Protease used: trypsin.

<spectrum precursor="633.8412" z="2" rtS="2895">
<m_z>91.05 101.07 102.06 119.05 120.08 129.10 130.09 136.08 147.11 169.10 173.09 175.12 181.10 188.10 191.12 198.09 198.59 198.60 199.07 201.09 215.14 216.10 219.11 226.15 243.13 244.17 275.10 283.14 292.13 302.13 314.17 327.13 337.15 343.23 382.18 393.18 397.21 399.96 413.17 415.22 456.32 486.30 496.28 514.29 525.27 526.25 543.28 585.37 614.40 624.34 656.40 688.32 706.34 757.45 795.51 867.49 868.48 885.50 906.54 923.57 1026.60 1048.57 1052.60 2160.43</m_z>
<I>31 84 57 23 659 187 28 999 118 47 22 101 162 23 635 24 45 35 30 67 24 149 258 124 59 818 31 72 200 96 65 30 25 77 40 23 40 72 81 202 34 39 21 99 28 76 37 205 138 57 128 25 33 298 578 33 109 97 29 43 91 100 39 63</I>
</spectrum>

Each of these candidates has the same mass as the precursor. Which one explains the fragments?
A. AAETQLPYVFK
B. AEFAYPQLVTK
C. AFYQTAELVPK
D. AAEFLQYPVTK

AFYQTAELVPK (C). Per candidate, the matched b and y ions number 1 for A, 2 for B, 10 for C and 1 for D.

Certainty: 0.99
Assigned peaks: 101.07 imm(Q) | 102.06 imm(E) | 120.08 imm(F) | 129.10 y1-18 | 130.09 y1-17 | 136.08 imm(Y) | 147.11 y1 | 173.09 internal TA | 191.12 a2 | 201.09 internal AE | 215.14 internal EL-28 | 219.11 b2 | 226.15 y2-18 | 243.13 internal EL | 244.17 y2 | 292.13 internal YQ | 302.13 internal TAE | 314.17 internal AEL | 343.23 y3 | 382.18 b3 | 393.18 internal YQT | 415.22 internal TAEL | 456.32 y4 | 656.40 y6 | 757.45 y7 | 867.49 y8-18 | 868.48 y8-17 | 885.50 y8 | 1048.57 y9
Likely also present: NTEQPIPSILR, 2+, precursor 634.35. Ions: 175.12 y1 | 216.10 b2 | 585.37 y5 | 795.51 y7 | 923.57 y8 | 1052.60 y9